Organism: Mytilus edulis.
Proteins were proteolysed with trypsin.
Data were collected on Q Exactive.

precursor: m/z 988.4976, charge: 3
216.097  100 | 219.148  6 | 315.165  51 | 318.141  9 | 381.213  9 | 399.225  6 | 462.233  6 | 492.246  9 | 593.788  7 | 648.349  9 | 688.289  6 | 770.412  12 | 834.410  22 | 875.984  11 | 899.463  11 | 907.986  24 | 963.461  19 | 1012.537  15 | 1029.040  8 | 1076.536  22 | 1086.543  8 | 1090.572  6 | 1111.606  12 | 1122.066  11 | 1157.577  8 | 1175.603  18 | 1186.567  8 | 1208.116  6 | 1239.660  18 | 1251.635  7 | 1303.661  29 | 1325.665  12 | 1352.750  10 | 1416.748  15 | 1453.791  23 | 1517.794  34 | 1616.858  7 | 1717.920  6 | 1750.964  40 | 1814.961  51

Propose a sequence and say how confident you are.
SQVFSTAADNQPTVTIQVLEGERPM[Oxidation]TK
ID confidence: 99%

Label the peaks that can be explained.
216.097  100 b2 | 219.148  6 ? | 315.165  51 b3 | 318.141  9 ? | 381.213  9 ? | 399.225  6 int(PTVT) | 462.233  6 b4 | 492.246  9 y4 | 593.788  7 ? | 648.349  9 y5 | 688.289  6 ? | 770.412  12 y7-CH4SO | 834.410  22 y7 | 875.984  11 y16-CH4SO(2+) | 899.463  11 y16-NH3(2+) | 907.986  24 y16(2+) | 963.461  19 y8 | 1012.537  15 y9-CH4SO | 1029.040  8 y18(2+) | 1076.536  22 y9 | 1086.543  8 y19(2+) | 1090.572  6 ? | 1111.606  12 y10-CH4SO | 1122.066  11 y20(2+) | 1157.577  8 y21(2+) | 1175.603  18 y10 | 1186.567  8 ? | 1208.116  6 y22(2+) | 1239.660  18 y11-CH4SO | 1251.635  7 y23(2+) | 1303.661  29 y11 | 1325.665  12 ? | 1352.750  10 y12-CH4SO | 1416.748  15 y12 | 1453.791  23 y13-CH4SO | 1517.794  34 y13 | 1616.858  7 y14 | 1717.920  6 y15 | 1750.964  40 y16-CH4SO | 1814.961  51 y16

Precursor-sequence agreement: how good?
Computed m/z 988.4975, giving +0.1 ppm error.